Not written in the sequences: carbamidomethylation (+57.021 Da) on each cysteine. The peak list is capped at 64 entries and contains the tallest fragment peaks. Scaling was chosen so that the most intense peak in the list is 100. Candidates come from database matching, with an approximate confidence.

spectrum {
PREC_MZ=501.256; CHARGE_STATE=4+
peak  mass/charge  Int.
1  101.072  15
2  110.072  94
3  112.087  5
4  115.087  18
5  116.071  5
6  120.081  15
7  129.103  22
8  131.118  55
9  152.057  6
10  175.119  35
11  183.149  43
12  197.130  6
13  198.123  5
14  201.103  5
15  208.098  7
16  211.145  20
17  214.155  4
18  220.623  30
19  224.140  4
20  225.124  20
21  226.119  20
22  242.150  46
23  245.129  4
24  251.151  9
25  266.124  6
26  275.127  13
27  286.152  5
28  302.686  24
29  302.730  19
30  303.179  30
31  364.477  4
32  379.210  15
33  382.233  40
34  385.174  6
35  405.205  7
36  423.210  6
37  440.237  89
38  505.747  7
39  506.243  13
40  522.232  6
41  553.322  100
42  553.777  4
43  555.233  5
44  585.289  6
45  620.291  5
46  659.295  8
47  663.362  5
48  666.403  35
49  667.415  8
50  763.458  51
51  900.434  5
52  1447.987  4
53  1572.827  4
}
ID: LQLQHHSLS(ph)DPLLHQR
Confidence: weak, 60%
Lower-ranked matches: LQLQHHS(ph)LSDPLLHQR (very weak, 35%)
Observed mass: 2000.995 Da
Ions assigned (first sequence): 553.32 y4 | 110.07 imm H | 440.24 y3 | 763.46 y6 | 242.15 b2 | 183.15 internal PL-CO | 382.23 y6++ | 666.40 y5 | 175.12 y1 | 220.62 y3++ | 303.18 y2 | 225.12 b2-NH3 | 211.15 internal PL | 101.07 imm Q | 379.21 b6++ | 275.13 internal HH | 251.15 internal LH | 667.42 y5 13C | 423.21 y3-NH3 | 266.12 internal QH | 286.15 y2-NH3 | 112.09 imm R-NH3 | 214.16 a2 | 224.14 b2-H2O

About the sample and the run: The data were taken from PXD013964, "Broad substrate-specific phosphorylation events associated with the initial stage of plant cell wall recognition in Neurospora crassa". The biological source of the sample is Neurospora crassa. Recorded for this sample: strain: FGSC 2489; genotype: wild type; medium: Vogel's salts, pre-grown on 2% sucrose; treatment: D-glucose; dose: 2 mM; time: 2 minute; extract: IMAC phosphopeptide enrichment. The peptides were measured on Q Exactive.